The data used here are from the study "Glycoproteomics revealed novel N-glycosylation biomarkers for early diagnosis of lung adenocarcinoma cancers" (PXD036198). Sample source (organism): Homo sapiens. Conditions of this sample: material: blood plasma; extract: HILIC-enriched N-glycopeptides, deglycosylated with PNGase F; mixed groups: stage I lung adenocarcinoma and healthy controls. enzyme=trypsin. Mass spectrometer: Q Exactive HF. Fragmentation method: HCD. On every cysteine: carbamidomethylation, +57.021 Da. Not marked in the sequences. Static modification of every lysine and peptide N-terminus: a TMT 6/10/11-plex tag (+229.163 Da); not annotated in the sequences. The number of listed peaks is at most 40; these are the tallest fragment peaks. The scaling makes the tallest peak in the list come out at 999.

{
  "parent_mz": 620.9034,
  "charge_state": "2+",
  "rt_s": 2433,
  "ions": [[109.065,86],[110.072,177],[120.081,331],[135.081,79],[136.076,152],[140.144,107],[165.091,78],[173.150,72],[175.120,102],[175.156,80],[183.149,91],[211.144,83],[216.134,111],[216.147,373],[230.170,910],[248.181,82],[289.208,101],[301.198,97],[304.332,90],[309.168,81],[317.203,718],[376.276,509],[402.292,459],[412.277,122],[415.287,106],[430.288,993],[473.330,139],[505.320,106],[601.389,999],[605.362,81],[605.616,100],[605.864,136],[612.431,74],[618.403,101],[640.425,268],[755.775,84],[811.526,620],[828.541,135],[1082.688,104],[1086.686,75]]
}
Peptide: SIPIPQK
Assignment confidence: strong
Close rivals: -
Theoretical neutral mass: 1239.7957 Da
Explained intensity: 65%
Backbone bonds with an ion: 4 of 6
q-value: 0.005
Precursor neutral mass: 1239.792 Da
Cleavage: one end was not made by the enzyme
Order taken from the database: P3-I4, P5-Q6
Ions assigned: y1 = 376.276 | y3 = 601.389 | y5 = 811.526 | b1 = 317.203 | b2 = 430.288 | b4 = 640.425 | b2-H2O = 412.277 | a1 = 289.208 | a2 = 402.292 | a4 = 612.431 | internal-IP-CO = 183.149 | internal-IP = 211.144 | whole tag = 230.170